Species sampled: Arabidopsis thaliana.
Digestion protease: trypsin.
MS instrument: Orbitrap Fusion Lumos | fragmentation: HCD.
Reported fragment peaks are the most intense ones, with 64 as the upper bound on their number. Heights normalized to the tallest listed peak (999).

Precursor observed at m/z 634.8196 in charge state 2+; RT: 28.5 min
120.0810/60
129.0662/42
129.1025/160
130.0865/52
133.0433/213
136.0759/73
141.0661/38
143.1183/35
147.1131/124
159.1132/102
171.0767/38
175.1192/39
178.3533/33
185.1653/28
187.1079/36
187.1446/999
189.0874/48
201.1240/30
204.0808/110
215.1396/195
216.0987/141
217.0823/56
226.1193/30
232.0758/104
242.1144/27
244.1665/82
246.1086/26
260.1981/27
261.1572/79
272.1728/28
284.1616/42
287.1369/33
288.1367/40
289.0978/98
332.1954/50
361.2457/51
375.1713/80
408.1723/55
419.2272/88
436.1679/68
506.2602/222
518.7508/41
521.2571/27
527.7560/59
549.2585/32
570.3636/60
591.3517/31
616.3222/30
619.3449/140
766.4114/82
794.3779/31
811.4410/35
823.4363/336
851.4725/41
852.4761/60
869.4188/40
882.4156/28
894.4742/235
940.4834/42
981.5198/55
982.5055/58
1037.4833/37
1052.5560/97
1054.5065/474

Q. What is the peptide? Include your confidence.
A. TIC[Carbamidomethyl]AGFISSANK [0.99]

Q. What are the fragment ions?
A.
- y1, 147.1131
- y2, 261.1572
- y3, 332.1954
- y4, 419.2272
- y5, 506.2602
- y6, 619.3449
- y7, 766.4114
- y8, 823.4363
- y9, 894.4742
- y10, 1054.5065
- y10^2, 527.7560
- b2, 215.1396
- b3, 375.1713
- y1-H2O, 129.1025
- y1-NH3, 130.0865
- y10-NH3, 1037.4833
- y10-H2O^2, 518.7508
- a2, 187.1446
- int AG, 129.0662
- int IS, 201.1240
- int C[Carbamidomethyl]A-CO, 204.0808
- int C[Carbamidomethyl]A, 232.0758
- int SSA, 246.1086
- int C[Carbamidomethyl]AG, 289.0978
- int C[Carbamidomethyl]AGF, 436.1679
- F immonium, 120.0810
- C(cam) immonium, 133.0433

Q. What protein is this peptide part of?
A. Germin-like protein subfamily 3 member 3 (GER3, P94072), residues 118 to 129 (other genes whose proteins hold it: 1).

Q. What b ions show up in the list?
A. b2 and b3.

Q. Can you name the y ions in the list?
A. y1, y2, y3, y4, y5, y6, y7, y8, y9 and y10.

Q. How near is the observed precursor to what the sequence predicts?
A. m/z calculated: 634.8188. Resulting error: +1.2 ppm.